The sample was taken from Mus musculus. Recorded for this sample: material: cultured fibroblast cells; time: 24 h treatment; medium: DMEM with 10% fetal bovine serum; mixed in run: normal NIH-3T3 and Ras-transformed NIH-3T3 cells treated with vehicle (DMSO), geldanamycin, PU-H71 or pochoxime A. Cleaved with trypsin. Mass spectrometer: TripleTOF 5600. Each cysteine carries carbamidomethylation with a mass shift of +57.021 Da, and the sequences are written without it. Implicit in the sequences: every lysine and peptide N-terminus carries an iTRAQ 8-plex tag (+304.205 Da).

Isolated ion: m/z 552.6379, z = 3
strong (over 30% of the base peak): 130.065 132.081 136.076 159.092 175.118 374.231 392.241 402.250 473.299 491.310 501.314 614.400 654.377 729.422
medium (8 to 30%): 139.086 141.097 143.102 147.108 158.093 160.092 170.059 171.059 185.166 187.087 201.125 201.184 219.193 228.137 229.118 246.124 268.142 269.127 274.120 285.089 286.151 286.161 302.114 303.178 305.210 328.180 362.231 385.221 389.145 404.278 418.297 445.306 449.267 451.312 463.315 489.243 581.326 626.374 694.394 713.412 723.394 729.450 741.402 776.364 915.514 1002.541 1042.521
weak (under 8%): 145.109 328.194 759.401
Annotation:
m/z 175.118: y1
m/z 303.178: y2
m/z 402.250: y3
m/z 501.314: y4
m/z 614.400: y5
m/z 729.422: y6
m/z 915.514: y7
m/z 1002.541: y8
m/z 392.241: b1
m/z 491.310: b2
m/z 654.377: b3
m/z 741.402: b4
m/z 1042.521: b6
m/z 158.093: y1-NH3
m/z 286.151: y2-NH3
m/z 385.221: y3-NH3
m/z 473.299: b2-H2O
m/z 723.394: b4-H2O
m/z 463.315: a2
m/z 626.374: a3
m/z 713.412: a4
m/z 201.125: internal DI-CO
m/z 229.118: internal DI
m/z 246.124: internal SW-CO
m/z 274.120: internal SW
m/z 302.114: internal WD
m/z 389.145: internal SWD
m/z 136.076: immonium Y
m/z 159.092: immonium W
m/z 305.210: tag ion
Top hit: SVYSWDIVVQR [very strong]
Mods: only the fixed ones | Elemental formula: C69[13C]7H118N19[15N]O21 | Calculated monoisotopic mass: 1654.8986 Da | Error: -4.0 ppm | Explained intensity: 68% | Backbone bonds with an ion: 10 of 10 | Species: Mus musculus